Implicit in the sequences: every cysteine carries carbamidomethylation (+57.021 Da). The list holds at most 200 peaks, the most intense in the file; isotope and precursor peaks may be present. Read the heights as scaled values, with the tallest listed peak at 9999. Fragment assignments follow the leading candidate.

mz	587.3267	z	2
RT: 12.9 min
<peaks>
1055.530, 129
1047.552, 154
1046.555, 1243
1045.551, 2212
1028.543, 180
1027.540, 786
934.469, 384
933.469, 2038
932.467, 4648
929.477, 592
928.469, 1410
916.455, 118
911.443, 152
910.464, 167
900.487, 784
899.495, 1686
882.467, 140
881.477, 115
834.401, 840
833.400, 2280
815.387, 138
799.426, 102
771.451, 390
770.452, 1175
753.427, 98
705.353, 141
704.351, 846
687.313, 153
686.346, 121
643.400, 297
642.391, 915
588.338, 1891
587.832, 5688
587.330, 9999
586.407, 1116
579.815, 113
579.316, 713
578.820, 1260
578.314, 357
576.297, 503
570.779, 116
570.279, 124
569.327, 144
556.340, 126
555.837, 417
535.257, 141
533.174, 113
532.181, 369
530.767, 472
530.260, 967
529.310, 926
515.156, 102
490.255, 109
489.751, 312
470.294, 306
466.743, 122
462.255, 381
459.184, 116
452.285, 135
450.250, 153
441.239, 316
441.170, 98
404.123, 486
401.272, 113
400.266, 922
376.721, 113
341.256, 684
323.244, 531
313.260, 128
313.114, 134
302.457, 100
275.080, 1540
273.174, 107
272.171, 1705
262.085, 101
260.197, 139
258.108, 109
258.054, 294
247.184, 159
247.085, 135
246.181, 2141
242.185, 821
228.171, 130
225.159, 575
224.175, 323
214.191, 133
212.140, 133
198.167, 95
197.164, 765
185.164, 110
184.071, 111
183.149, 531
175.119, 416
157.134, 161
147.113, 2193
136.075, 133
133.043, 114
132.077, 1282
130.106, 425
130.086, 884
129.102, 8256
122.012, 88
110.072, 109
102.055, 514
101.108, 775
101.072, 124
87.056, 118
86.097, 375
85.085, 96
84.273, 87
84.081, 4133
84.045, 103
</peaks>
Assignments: 84.045 [E-H2O immonium], 84.081 [K-NH3 immonium], 85.085 [K-NH3 immonium M+1], 86.097 [L/I immonium], 87.056 [N immonium], 101.072 [Q immonium], 101.108 [a1], 102.055 [E immonium], 129.102 [y1-H2O], 130.086 [y1-NH3], 130.106 [y1-H2O M+1], 147.113 [y1], 214.191 [a2], 224.175 [b2-H2O], 225.159 [b2-NH3], 228.171 [y2-H2O], 242.185 [b2], 246.181 [y2], 247.184 [y2 M+1], 258.108 [internal-EQ], 313.260 [a3], 323.244 [b3-H2O], 341.256 [b3], 452.285 [b4-H2O], 459.184 [internal-EQNS], 462.255 [y4], 466.743 [y8++], 470.294 [b4], 576.297 [y5], 578.314 [precursor-H2O++], 578.820 [precursor-NH3++], 587.330 [precursor++], 587.832 [precursor++ M+1], 588.338 [precursor++ M+2], 686.346 [y6-H2O], 704.351 [y6], 705.353 [y6 M+1], 799.426 [b7], 815.387 [y7-H2O], 833.400 [y7], 834.401 [y7 M+1], 910.464 [b8-H2O], 911.443 [b8-NH3], 928.469 [b8], 929.477 [b8 M+1], 932.467 [y8], 933.469 [y8 M+1], 934.469 [y8 M+2], 1027.540 [b9], 1028.543 [b9 M+1], 1045.551 [y9], 1046.555 [y9 M+1], 1047.552 [y9 M+2]
Candidates:
- KLVEQNSEVK: 99%
PTMs: none; Chemical formula: C50H88N14O18; Error: -1.1 ppm; Source protein: Protein disulfide-isomerase (100121753, A0A7M7G6G1); Position in protein: 71-80; Species: Nasonia vitripennis
Likely co-fragmented peptide: NCEQLEKPR, 2+, precursor 587.29. Ions: 175.119 [y1], 272.171 [y2], 275.080 [b2], 400.266 [y3], 404.123 [b3], 529.310 [y4], 532.181 [b4], 642.391 [y5], 770.452 [y6], 899.495 [y7]

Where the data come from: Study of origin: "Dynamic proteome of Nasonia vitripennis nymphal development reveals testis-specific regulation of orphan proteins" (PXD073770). The sample analysed here came from Nasonia vitripennis. Cleavage enzyme: trypsin. Note that the instrument was Q Exactive HF.